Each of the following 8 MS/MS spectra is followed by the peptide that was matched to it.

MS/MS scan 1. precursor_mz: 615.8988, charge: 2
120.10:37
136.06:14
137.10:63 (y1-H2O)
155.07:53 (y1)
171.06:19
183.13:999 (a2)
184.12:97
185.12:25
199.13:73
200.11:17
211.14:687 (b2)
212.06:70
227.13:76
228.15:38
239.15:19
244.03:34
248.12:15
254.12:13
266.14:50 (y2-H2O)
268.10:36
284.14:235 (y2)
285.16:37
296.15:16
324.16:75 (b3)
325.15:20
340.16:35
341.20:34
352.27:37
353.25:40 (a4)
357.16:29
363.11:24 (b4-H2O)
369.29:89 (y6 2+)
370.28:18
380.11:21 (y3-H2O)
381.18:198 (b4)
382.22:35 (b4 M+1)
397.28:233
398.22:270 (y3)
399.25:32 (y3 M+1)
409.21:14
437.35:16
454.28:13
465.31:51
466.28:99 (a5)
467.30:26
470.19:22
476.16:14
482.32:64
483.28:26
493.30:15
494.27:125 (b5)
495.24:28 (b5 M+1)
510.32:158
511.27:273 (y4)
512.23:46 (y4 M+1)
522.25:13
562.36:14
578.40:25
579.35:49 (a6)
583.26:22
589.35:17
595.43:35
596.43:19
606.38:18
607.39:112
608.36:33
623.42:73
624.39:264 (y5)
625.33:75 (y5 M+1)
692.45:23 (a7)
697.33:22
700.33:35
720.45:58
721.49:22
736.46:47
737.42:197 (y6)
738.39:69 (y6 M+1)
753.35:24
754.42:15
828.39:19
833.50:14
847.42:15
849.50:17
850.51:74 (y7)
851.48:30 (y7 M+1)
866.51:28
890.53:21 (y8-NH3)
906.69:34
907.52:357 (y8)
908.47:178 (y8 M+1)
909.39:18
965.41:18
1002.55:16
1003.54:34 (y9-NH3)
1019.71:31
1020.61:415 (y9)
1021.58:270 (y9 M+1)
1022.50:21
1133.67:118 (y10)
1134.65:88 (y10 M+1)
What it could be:
* PLLGLILLNEK[+8.0142] [99%]

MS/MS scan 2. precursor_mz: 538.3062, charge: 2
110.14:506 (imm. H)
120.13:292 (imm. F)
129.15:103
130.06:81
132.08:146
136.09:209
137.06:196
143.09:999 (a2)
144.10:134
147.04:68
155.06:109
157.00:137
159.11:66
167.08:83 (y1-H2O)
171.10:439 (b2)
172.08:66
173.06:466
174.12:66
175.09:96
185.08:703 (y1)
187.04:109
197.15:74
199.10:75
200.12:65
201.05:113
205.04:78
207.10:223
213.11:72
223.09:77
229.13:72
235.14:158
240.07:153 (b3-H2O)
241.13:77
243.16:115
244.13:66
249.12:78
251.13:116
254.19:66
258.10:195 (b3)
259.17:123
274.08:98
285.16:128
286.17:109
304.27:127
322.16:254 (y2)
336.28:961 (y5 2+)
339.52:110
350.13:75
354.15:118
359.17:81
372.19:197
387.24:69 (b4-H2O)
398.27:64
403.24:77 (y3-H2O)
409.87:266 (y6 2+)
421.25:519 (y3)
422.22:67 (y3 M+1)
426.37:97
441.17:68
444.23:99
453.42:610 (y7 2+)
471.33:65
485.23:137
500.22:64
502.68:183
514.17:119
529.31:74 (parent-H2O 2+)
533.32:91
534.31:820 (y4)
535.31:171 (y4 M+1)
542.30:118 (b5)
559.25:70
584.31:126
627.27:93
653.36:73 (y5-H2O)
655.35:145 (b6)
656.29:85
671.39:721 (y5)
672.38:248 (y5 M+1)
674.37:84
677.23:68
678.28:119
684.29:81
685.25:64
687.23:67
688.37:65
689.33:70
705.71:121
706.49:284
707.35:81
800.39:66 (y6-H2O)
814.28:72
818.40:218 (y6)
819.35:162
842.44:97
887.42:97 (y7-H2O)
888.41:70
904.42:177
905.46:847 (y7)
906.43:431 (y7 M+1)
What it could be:
* AVSFHLVHR[+10.0083] [99%]

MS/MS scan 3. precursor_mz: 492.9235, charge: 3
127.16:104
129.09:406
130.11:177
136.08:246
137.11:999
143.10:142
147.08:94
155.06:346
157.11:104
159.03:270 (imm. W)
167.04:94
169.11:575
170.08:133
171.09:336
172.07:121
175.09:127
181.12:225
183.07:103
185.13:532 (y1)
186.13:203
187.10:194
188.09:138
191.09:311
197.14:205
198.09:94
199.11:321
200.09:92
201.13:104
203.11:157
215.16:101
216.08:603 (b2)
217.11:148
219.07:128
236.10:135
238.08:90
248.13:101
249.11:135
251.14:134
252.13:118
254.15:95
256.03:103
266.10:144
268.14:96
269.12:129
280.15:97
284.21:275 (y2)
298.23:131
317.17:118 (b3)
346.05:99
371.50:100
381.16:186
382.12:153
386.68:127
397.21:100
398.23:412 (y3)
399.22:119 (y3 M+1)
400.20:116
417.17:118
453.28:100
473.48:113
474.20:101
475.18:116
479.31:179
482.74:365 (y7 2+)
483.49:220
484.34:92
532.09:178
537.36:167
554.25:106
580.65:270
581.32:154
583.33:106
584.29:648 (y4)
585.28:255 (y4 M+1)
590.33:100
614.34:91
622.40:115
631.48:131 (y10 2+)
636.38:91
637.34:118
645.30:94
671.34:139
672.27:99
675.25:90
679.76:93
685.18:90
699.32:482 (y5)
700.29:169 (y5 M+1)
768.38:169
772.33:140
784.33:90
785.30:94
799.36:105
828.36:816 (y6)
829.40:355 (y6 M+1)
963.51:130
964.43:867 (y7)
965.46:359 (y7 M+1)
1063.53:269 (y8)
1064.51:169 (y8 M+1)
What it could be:
* TNTPVK[+8.0142]EDWNVR[+10.0083] [99%]

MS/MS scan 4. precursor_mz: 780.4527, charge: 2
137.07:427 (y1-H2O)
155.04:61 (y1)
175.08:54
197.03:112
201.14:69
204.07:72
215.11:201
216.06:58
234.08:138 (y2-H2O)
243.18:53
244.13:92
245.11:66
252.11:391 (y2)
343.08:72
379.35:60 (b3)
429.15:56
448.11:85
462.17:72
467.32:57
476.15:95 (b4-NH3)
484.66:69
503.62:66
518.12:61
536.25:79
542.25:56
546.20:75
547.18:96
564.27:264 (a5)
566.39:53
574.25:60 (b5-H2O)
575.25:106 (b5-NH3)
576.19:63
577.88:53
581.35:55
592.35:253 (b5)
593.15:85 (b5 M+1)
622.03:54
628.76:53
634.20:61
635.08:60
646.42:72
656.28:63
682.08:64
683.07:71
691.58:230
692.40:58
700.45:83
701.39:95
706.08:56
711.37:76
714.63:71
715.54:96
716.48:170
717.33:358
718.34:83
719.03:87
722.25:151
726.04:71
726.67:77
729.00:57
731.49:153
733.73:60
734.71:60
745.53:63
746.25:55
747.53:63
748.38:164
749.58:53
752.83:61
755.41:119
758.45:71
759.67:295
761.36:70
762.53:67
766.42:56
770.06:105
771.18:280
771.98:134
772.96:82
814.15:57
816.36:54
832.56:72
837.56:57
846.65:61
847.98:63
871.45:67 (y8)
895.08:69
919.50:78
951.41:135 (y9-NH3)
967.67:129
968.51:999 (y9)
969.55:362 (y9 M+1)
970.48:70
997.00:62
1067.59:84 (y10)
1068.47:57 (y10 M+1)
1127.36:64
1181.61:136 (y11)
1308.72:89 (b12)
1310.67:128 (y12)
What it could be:
* K[+8.0142]IENVPTGPNNK[+8.0142]PK[+8.0142] [99%]

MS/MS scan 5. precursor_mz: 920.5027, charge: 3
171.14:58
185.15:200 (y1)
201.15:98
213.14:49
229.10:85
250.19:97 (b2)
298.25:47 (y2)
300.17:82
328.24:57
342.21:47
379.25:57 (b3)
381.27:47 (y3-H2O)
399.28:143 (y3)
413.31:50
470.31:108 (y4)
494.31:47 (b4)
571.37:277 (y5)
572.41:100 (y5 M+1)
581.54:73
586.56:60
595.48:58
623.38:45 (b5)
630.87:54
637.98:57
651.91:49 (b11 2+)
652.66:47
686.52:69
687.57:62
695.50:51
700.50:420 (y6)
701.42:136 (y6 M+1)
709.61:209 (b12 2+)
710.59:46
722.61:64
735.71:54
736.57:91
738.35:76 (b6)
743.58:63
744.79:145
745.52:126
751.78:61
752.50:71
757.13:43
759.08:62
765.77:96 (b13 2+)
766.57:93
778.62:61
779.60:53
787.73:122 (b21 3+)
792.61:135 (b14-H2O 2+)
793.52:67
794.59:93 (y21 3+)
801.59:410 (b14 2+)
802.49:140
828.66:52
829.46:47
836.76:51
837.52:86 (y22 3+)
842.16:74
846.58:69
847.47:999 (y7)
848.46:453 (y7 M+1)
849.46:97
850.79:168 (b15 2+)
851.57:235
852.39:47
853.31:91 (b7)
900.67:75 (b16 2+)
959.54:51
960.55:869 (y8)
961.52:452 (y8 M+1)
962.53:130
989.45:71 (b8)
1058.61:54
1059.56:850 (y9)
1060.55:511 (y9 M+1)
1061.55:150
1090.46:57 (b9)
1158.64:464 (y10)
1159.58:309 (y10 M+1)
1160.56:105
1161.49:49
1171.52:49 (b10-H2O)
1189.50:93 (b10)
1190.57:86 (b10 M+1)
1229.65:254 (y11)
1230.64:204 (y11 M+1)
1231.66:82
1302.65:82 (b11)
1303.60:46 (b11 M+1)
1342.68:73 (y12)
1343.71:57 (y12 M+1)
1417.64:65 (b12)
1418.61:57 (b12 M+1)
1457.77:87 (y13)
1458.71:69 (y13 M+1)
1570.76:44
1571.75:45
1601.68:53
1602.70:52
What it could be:
* IK[+8.0142]EDEDDK[+8.0142]TVLDLAVVLFETATLR[+10.0083] [99%]

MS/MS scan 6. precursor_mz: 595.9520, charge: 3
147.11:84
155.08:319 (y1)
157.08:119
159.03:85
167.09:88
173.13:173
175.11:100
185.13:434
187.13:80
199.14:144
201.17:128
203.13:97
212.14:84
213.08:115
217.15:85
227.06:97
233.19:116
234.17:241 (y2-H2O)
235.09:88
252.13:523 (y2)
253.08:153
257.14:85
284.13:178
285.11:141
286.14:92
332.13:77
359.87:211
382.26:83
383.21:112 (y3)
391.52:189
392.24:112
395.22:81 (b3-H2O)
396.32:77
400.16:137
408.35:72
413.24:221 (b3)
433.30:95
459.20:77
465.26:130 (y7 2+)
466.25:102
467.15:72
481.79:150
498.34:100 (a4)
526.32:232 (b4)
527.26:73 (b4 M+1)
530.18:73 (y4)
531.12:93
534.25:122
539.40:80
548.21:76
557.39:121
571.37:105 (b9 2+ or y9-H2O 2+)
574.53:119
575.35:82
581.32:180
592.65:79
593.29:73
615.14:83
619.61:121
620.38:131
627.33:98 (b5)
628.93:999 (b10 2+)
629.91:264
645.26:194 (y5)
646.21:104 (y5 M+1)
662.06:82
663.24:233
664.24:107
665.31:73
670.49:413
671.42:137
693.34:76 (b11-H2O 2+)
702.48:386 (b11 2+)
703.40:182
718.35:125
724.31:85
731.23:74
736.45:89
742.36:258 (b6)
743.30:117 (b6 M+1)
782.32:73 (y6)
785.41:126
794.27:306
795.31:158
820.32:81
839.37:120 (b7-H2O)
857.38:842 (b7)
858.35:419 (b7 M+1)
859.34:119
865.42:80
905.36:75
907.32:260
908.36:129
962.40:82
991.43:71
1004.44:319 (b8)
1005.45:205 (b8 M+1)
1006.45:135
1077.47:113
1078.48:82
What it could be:
* R[+10.0083]VFITDDFHDM[+15.9949]MPK[+8.0142] [90%]
* R[+10.0083]VFITDDFHDMM[+15.9949]PK[+8.0142] [10%]
Localization is not certain.

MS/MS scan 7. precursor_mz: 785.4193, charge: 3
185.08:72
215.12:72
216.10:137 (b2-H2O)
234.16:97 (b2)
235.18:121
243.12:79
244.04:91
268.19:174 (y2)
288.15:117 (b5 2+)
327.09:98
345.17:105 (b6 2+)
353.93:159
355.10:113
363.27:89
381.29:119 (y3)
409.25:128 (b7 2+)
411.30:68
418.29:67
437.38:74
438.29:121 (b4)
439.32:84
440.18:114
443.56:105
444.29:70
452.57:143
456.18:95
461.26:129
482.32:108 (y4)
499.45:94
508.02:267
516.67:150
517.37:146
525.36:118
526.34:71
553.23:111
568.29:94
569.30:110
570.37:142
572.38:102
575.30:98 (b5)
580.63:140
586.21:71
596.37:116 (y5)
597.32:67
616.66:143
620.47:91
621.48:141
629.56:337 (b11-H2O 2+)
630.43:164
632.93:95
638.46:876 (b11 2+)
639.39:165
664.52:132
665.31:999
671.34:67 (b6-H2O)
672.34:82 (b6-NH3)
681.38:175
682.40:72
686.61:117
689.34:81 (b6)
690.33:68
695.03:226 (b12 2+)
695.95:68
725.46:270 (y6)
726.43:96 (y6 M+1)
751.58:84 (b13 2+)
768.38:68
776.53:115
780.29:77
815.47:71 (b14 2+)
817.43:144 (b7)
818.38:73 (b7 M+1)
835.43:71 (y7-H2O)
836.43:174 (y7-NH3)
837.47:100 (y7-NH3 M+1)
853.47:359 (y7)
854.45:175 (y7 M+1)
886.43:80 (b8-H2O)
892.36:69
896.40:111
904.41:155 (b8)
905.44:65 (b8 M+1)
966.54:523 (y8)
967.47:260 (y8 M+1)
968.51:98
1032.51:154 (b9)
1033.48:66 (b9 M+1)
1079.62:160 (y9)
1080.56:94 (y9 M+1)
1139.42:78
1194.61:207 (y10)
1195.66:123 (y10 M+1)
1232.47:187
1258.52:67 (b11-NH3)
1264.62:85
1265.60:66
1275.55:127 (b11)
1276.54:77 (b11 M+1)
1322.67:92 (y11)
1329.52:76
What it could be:
* K[+8.0142]PFGHNQSQQDILQENTILK[+8.0142] [99%]

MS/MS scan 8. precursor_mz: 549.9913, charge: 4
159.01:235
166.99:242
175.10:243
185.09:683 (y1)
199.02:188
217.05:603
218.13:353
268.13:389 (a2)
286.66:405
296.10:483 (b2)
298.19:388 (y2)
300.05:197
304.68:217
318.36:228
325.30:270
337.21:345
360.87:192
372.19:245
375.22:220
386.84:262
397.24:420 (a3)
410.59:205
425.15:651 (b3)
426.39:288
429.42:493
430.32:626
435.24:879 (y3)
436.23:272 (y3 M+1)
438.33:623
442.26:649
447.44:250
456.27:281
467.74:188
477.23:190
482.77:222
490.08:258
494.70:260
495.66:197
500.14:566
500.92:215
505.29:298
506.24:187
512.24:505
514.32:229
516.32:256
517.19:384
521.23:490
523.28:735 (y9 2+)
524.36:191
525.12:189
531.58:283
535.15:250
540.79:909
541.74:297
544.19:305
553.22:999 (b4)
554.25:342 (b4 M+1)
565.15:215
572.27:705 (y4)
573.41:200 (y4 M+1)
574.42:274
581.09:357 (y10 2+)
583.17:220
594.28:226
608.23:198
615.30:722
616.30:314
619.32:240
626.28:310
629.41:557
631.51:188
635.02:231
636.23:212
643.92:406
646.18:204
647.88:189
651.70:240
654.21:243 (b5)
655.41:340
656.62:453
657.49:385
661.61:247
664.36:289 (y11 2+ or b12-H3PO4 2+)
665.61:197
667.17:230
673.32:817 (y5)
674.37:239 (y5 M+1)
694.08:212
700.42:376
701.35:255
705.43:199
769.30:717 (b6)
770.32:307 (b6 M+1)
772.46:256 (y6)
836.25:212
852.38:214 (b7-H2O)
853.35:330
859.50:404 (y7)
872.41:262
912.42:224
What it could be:
* R[+10.0083]EEQTDTS[+79.9663]DGESVTHHIR[+10.0083] [95%]
* R[+10.0083]EEQTDT[+79.9663]SDGESVTHHIR[+10.0083] [5%]
Localization is not certain.

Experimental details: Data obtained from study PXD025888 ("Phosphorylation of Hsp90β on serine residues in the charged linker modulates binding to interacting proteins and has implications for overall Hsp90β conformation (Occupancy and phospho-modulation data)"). This one is from Homo sapiens. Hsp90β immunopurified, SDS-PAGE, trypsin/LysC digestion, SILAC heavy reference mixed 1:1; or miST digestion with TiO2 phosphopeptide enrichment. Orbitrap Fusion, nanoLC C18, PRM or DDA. Instrument | Orbitrap Fusion. Fragment tolerance: 0.5 m/z.